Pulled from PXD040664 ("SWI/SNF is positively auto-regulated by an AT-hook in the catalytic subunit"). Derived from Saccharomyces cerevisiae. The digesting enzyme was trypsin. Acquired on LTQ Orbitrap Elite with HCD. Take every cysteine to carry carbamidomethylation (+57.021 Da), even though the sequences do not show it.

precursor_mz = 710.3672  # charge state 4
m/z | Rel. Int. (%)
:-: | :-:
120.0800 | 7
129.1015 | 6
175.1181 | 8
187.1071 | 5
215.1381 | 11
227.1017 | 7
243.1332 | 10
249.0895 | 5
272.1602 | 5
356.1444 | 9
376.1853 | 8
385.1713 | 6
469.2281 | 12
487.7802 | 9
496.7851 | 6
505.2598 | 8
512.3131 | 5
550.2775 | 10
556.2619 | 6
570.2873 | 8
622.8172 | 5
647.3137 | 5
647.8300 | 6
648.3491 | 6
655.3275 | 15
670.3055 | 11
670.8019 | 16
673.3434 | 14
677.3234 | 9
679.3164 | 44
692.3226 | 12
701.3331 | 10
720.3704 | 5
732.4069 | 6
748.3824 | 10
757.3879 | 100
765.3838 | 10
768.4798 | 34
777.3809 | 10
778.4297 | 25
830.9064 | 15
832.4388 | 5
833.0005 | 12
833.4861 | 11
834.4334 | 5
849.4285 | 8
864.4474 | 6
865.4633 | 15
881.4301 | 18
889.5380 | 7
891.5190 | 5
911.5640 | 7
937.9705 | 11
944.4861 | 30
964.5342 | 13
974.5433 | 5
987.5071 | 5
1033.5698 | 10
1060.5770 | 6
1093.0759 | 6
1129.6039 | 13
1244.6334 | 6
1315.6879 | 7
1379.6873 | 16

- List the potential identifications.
  VSPEELPLVITM[Oxidation]PATN[Deamidated]GKPDMAILER (confidence 0.99)

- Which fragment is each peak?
  757.39 → y14^2
944.49 → y8
881.43 → y16^2
830.91 → y15^2
655.33 → b6
865.46 → b8
673.34 → y12^2
964.53 → b9
1129.60 → y10
469.23 → internal PEEL
215.14 → internal IT
937.97 → y17^2
748.38 → y14-H2O^2
243.13 → internal EL
356.14 → internal PEE
849.43 → y16-CH4SO^2
505.26 → y14^3
570.29 → internal PATN[Deamidated]GK
175.12 → y1
227.10 → internal PE
385.17 → internal PATN[Deamidated]
1244.63 → y11
732.41 → y6
249.09 → internal TM[Oxidation]
187.11 → b2
622.82 → y11^2
512.31 → y4-H2O
987.51 → y18^2

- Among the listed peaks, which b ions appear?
  b2, b6, b8 and b9.

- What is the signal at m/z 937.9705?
  m/z 937.9705 is y17^2: the last 17 residues (ITMPATNGKPDMAILER), charge 2+.